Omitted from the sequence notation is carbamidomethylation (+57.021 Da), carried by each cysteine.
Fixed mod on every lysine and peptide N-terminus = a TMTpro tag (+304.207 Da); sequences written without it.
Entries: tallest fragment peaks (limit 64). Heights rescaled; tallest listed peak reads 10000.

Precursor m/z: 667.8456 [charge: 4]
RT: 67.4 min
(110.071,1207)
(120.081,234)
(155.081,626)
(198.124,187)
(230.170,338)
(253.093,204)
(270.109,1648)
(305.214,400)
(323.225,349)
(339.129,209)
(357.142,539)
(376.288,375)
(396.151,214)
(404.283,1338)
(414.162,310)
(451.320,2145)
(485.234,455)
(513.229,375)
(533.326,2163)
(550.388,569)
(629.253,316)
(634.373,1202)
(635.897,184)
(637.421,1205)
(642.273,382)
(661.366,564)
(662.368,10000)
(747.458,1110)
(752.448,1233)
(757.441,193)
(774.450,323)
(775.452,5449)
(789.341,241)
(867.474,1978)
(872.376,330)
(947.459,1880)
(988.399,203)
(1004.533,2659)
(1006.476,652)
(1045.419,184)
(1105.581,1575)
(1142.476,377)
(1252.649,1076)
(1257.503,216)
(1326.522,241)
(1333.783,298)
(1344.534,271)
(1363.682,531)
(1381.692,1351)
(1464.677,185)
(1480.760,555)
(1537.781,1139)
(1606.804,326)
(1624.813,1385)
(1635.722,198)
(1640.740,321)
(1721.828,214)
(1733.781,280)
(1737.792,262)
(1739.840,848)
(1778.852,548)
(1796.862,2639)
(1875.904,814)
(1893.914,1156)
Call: VEELPGDSGVEFTHDDSVK (secure)
Mods: only the fixed ones
Formula: C104[13C]14H184N24[15N]4O41
Bonds covered: 18 of 18
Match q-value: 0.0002
Organism: Rattus norvegicus
Residues the ladder does not order: none
Peak annotations:
(110.071,1207) [Imm-H]
(120.081,234) [Imm-F]
(155.081,626) [PG internal]
(198.124,187) [?]
(230.170,338) [?]
(253.093,204) [HD internal]
(270.109,1648) [PGD internal]
(305.214,400) [tag ion]
(323.225,349) [?]
(339.129,209) [?]
(357.142,539) [PGDS internal]
(376.288,375) [a1]
(396.151,214) [?]
(404.283,1338) [b1]
(414.162,310) [PGDSG internal]
(451.320,2145) [y1]
(485.234,455) [?]
(513.229,375) [PGDSGV internal]
(533.326,2163) [b2]
(550.388,569) [y2]
(629.253,316) [?]
(634.373,1202) [a3]
(635.897,184) [?]
(637.421,1205) [y3]
(642.273,382) [?]
(661.366,564) [?]
(662.368,10000) [b3]
(747.458,1110) [a4]
(752.448,1233) [y4]
(757.441,193) [b4-H2O]
(774.450,323) [?]
(775.452,5449) [b4]
(789.341,241) [?]
(867.474,1978) [y5]
(872.376,330) [?]
(947.459,1880) [y15++]
(988.399,203) [?]
(1004.533,2659) [y6]
(1006.476,652) [?]
(1045.419,184) [?]
(1105.581,1575) [y7]
(1142.476,377) [?]
(1252.649,1076) [y8]
(1257.503,216) [?]
(1326.522,241) [?]
(1333.783,298) [?]
(1344.534,271) [?]
(1363.682,531) [y9-H2O]
(1381.692,1351) [y9]
(1464.677,185) [?]
(1480.760,555) [y10]
(1537.781,1139) [y11]
(1606.804,326) [y12-H2O]
(1624.813,1385) [y12]
(1635.722,198) [?]
(1640.740,321) [?]
(1721.828,214) [y13-H2O]
(1733.781,280) [?]
(1737.792,262) [?]
(1739.840,848) [y13]
(1778.852,548) [y14-H2O]
(1796.862,2639) [y14]
(1875.904,814) [y15-H2O]
(1893.914,1156) [y15]

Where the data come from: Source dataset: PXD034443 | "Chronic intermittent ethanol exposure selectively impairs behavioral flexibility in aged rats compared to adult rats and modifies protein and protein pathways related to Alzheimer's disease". Sample organism: Rattus norvegicus. Sample conditions: material: hippocampus; time: young adult (8 weeks old at start); tmt mix: ethanol gavage and water gavage rats; fraction: 11. The proteins were cleaved with trypsin. The instrument used was Q Exactive HF.